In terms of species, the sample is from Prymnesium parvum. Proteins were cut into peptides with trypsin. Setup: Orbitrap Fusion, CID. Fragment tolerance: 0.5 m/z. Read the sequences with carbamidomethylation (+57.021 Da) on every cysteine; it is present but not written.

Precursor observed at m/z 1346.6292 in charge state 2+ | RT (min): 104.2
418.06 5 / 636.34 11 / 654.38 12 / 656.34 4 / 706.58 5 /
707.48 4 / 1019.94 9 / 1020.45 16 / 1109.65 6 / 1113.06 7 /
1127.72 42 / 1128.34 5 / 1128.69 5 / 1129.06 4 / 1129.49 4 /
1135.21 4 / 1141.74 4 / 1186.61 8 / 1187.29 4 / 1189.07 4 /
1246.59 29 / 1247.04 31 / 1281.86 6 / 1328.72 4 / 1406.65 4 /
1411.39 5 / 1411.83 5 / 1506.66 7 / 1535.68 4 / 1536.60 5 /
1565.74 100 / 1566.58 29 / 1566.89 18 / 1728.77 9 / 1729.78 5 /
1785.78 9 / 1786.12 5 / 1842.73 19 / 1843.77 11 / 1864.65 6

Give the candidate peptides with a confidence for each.
1. VTPLGWPVGGYPGPQGPYYCGAGADR - 0.99

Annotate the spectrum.
418.06 (y4) | 1186.61 (y11) | 1411.83 (y13) | 1565.74 (y15) | 1728.77 (y16) | 1785.78 (y17) | 1842.73 (y18) | 1020.45 (y20^2) | 1113.06 (y21^2) | 1141.74 (y22^2) | 1247.04 (y24^2) | 654.38 (b6) | 1127.72 (b11) | 1281.86 (b13) | 1506.66 (b15) | 1189.07 (y23-H2O^2) | 636.34 (b6-H2O) | 1109.65 (b11-H2O) | 1566.58 (y15+i) | 1729.78 (y16+i) | 1843.77 (y18+i)

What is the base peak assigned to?
The signal at m/z 1565.74 is annotated y15: the last 15 residues (PGPQGPYYCGAGADR), charge 1+.

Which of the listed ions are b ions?
b6, b11, b13 and b15.

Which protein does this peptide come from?
Glutamine synthetase (AB1Y20_018970, A0AB34JR10), residues 169 to 194.